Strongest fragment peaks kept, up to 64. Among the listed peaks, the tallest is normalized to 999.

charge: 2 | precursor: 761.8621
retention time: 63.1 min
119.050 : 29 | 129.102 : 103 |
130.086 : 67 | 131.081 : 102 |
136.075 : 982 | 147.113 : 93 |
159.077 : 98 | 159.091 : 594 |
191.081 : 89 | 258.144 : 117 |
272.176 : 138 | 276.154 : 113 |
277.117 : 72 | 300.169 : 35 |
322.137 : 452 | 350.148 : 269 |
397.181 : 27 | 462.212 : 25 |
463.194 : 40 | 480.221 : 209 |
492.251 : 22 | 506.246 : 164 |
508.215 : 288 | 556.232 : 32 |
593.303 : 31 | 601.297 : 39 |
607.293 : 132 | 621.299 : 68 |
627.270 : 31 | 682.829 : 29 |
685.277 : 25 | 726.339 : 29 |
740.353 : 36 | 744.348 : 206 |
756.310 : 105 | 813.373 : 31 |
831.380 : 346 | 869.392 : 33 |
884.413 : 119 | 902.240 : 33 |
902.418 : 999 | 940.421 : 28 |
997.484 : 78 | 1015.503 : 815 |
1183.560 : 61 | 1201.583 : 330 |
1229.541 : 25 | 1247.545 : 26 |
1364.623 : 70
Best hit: SAYWIASHTTEEK 99%
Modifications: none
Chemical formula: C68H99N17O23
Theoretical neutral mass: 1521.7100 Da
Precursor mass error: -0.2 ppm
Share of listed intensity explained: 92%
Bonds covered: 10 of 12
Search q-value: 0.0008
Termini: one end was not made by the enzyme
Residues the ladder does not order: S1-A2, T10-E11
Peak assignments: 147.113 = y1, 276.154 = y2, 506.246 = y4, 607.293 = y5, 744.348 = y6, 831.380 = y7, 902.418 = y8, 1015.503 = y9, 1201.583 = y10, 601.297 = y10++, 1364.623 = y11, 682.829 = y11++, 159.077 = b2, 322.137 = b3, 508.215 = b4, 621.299 = b5, 1247.545 = b11, 129.102 = y1-H2O, 130.086 = y1-NH3, 258.144 = y2-H2O, 726.339 = y6-H2O, 813.373 = y7-H2O, 884.413 = y8-H2O, 997.484 = y9-H2O, 1183.560 = y10-H2O, 1229.541 = b11-H2O, 131.081 = a2, 480.221 = a4, 593.303 = a5, 272.176 = int. WI-CO, 300.169 = int. WI, 350.148 = int. YW, 397.181 = int. ASHT, 136.075 = imm Y, 159.091 = imm W

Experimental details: Proteolysis: trypsin. Acquired on Q Exactive Plus.